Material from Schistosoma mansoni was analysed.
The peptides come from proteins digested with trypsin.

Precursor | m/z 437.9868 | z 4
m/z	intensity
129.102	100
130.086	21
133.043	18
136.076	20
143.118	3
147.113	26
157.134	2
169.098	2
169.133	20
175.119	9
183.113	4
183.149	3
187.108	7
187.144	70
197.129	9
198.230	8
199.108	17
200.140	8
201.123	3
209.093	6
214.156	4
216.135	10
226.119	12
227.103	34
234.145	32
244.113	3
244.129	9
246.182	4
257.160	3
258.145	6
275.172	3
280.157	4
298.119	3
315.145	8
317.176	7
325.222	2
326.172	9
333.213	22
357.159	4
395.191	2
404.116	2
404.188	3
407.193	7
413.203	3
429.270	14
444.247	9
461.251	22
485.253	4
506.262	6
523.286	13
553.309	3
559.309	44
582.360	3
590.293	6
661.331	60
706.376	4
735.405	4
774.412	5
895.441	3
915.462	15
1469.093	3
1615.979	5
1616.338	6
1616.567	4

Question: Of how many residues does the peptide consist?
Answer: 15 residues long.

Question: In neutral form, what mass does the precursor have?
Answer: From (m/z − 1.00728) × 4 we get 1747.918 Da.

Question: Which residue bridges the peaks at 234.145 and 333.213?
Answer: A residue mass of 99.068, that of valine (V), matches the observed gap of 99.068.

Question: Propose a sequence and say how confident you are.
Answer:
1. VDKYSLKPVC[Carbamidomethyl]PEVSK (0.99)

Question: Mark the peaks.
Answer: 147.113 y1 +K, 234.145 y2 +S, 333.213 y3 +V, 559.309 y5 +PE, 280.157 y5++, 915.462 y8 +PVC[Carbamidomethyl], 506.262 b4, 706.376 b6 +SL, 129.102 y1-H2O, 130.086 y1-NH3, 216.135 y2-H2O, 444.247 y4-H2O, 326.172 b3-NH3, 187.108 a2, 325.222 int. KPV, 357.159 int. PVC[Carbamidomethyl], 407.193 int. DKY, 413.203 int. PEVS, 485.253 int. KPVC[Carbamidomethyl], 133.043 Imm-C(cam), 136.076 Imm-Y
Likely co-fragmented peptide: TLAEWQK/2 at m/z 438.24, with 275.172 y2, 461.251 y3, 590.293 y4, 661.331 y5, 774.412 y6